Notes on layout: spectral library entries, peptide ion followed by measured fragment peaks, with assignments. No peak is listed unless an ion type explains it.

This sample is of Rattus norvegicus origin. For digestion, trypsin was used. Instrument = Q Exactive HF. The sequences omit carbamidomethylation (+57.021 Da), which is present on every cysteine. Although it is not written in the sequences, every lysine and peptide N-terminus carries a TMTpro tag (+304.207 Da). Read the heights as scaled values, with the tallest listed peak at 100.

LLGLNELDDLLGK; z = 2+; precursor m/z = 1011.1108
305.215 / 16 [tag ion]
390.304 / 9 [a1]
418.299 / 37 [b1]
451.320 / 30 [y1]
503.388 / 2 [a2]
508.342 / 34 [y2]
531.383 / 21 [b2]
588.404 / 13 [b3]
621.426 / 18 [y3]
673.494 / 5 [a4]
701.488 / 16 [b4]
734.510 / 20 [y4]
815.531 / 9 [b5]
849.537 / 17 [y5]
916.580 / 3 [a6]
944.574 / 18 [b6]
964.565 / 13 [y6]
1057.660 / 8 [b7]
1077.648 / 9 [y7]
1172.688 / 13 [b8]
1206.689 / 6 [y8]
1287.713 / 32 [b9]
1303.718 / 2 [y9-NH3]
1320.736 / 9 [y9]
1400.795 / 16 [b10]
1490.840 / 14 [y11]
1513.880 / 12 [b11]
1570.907 / 4 [b12]
1603.924 / 10 [y12]
2021.213 / 100 [precursor]
Confidence: very high, 99%

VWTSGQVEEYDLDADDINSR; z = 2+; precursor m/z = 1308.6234
175.119 / 11 [y1]
262.151 / 6 [y2]
305.214 / 20 [tag ion]
359.167 / 8 [y3-NH3]
376.194 / 8 [y3]
376.288 / 32 [a1]
404.283 / 87 [b1]
472.251 / 2 [y4-NH3]
489.278 / 60 [y4]
562.367 / 6 [a2]
586.294 / 2 [y5-H2O]
587.278 / 2 [y5-NH3]
590.362 / 29 [b2]
604.305 / 64 [y5]
663.414 / 3 [a3]
673.400 / 4 [b3-H2O]
691.409 / 26 [b3]
702.303 / 2 [y6-NH3]
719.330 / 7 [y6]
750.447 / 3 [a4]
760.431 / 5 [b4-H2O]
773.340 / 2 [y7-NH3]
778.441 / 16 [b4]
790.368 / 100 [y7]
817.453 / 2 [b5-H2O]
835.462 / 9 [b5]
887.382 / 2 [y8-H2O]
888.370 / 3 [y8-NH3]
905.395 / 12 [y8]
935.526 / 7 [a6]
963.521 / 30 [b6]
1018.479 / 70 [y9]
1034.594 / 3 [a7]
1062.590 / 24 [b7]
1116.479 / 3 [y10-NH3]
1133.508 / 14 [y10]
1191.632 / 16 [b8]
1296.570 / 21 [y11]
1320.675 / 15 [b9]
1407.597 / 3 [y12-H2O]
1425.611 / 19 [y12]
1483.739 / 5 [b10]
1536.641 / 4 [y13-H2O]
1554.653 / 21 [y13]
1598.766 / 17 [b11]
1653.723 / 14 [y14]
1711.847 / 2 [b12]
1764.752 / 2 [y15-NH3]
1826.878 / 10 [b13]
1838.802 / 14 [y16]
1925.835 / 18 [y17]
2012.931 / 2 [b15]
2127.960 / 2 [b16]
2194.946 / 3 [y19-H2O]
Confidence: very high, 99%

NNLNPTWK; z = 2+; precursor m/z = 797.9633
159.092 / 3 [imm(W)]
305.215 / 14 [tag ion]
391.263 / 3 [a1]
419.258 / 16 [b1]
451.320 / 33 [y1]
505.305 / 6 [a2]
533.301 / 28 [b2]
618.390 / 16 [a3]
637.400 / 27 [y2]
646.385 / 32 [b3]
732.433 / 14 [a4]
738.448 / 10 [y3]
743.402 / 9 [b4-NH3]
760.428 / 89 [b4]
788.961 / 4 [precursor-H2O²⁺]
817.490 / 6 [y4-H2O]
835.500 / 100 [y4]
857.480 / 4 [b5]
930.533 / 4 [a6]
932.517 / 4 [y5-NH3]
940.517 / 5 [b6-H2O]
941.504 / 3 [b6-NH3]
949.543 / 23 [y5]
958.529 / 18 [b6]
1062.628 / 6 [y6]
1116.613 / 8 [a7]
1126.599 / 3 [b7-H2O]
1127.584 / 2 [b7-NH3]
1144.609 / 6 [b7]
1176.671 / 5 [y7]
1594.931 / 92 [precursor]
Confidence: very high, 99%

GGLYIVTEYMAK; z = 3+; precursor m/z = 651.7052
136.076 / 26 [imm(Y)]
173.128 / 1 [int VT-CO]
183.113 / 7 [int VT-H2O]
201.123 / 2 [int VT]
203.102 / 2 [int TE-CO]
213.087 / 2 [int TE-H2O]
231.098 / 7 [int TE]
267.116 / 3 [int YM-CO]
295.111 / 1 [int YM]
305.214 / 6 [tag ion]
394.161 / 2 [int TEY]
419.258 / 3 [b2]
451.320 / 50 [y1]
504.347 / 3 [a3]
522.357 / 41 [y2]
532.341 / 23 [b3]
653.397 / 23 [y3]
667.410 / 5 [a4]
695.405 / 100 [b4]
780.494 / 4 [a5]
808.489 / 73 [b5]
816.461 / 15 [y4]
879.562 / 1 [a6]
907.557 / 18 [b6]
927.492 / 1 [y5-H2O]
945.503 / 4 [y5]
990.594 / 16 [b7-H2O]
1008.605 / 7 [b7]
1046.551 / 4 [y6]
1119.638 / 4 [b8-H2O]
1137.649 / 6 [b8]
Confidence: very high, 99%